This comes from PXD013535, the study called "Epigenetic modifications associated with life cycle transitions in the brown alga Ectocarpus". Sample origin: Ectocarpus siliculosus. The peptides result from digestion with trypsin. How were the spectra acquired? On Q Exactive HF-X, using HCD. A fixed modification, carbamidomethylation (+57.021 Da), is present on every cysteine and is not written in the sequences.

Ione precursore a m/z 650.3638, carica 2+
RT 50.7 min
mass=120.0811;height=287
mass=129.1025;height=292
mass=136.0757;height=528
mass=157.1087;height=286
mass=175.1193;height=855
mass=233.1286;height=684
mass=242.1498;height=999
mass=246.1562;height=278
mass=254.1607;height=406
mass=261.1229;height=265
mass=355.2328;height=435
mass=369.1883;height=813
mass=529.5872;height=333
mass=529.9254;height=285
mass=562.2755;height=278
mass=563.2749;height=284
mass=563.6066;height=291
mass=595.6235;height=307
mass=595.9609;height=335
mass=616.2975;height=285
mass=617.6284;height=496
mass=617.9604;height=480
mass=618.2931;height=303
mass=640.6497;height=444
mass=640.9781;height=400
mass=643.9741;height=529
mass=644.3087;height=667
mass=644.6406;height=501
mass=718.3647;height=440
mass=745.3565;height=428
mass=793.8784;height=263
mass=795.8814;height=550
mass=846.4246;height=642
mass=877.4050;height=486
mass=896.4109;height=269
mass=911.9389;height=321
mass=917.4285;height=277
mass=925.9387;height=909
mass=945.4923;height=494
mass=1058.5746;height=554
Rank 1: LQLVQAQGGMVR
Assignment confidence: 0.90
PTMs: none
Elemental formula: C55H98N18O16S
Precursor mass error: +0.1 ppm
Intensity explained: 26%
Cleavages seen: 5 of 11
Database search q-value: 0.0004
Protein's organism: Ectocarpus siliculosus
Precursor neutral mass: 1298.713 Da
Residues the ladder does not order: L1-Q2, A6-V11
Peak annotations:
mass=120.0811;height=287 (?)
mass=129.1025;height=292 (?)
mass=136.0757;height=528 (?)
mass=157.1087;height=286 (y1-H2O)
mass=175.1193;height=855 (y1)
mass=233.1286;height=684 (?)
mass=242.1498;height=999 (b2)
mass=246.1562;height=278 (?)
mass=254.1607;height=406 (?)
mass=261.1229;height=265 (?)
mass=355.2328;height=435 (b3)
mass=369.1883;height=813 (?)
mass=529.5872;height=333 (?)
mass=529.9254;height=285 (?)
mass=562.2755;height=278 (?)
mass=563.2749;height=284 (?)
mass=563.6066;height=291 (?)
mass=595.6235;height=307 (?)
mass=595.9609;height=335 (?)
mass=616.2975;height=285 (?)
mass=617.6284;height=496 (?)
mass=617.9604;height=480 (?)
mass=618.2931;height=303 (?)
mass=640.6497;height=444 (?)
mass=640.9781;height=400 (?)
mass=643.9741;height=529 (?)
mass=644.3087;height=667 (?)
mass=644.6406;height=501 (?)
mass=718.3647;height=440 (y7)
mass=745.3565;height=428 (?)
mass=793.8784;height=263 (?)
mass=795.8814;height=550 (?)
mass=846.4246;height=642 (y8)
mass=877.4050;height=486 (?)
mass=896.4109;height=269 (?)
mass=911.9389;height=321 (?)
mass=917.4285;height=277 (?)
mass=925.9387;height=909 (?)
mass=945.4923;height=494 (y9)
mass=1058.5746;height=554 (y10)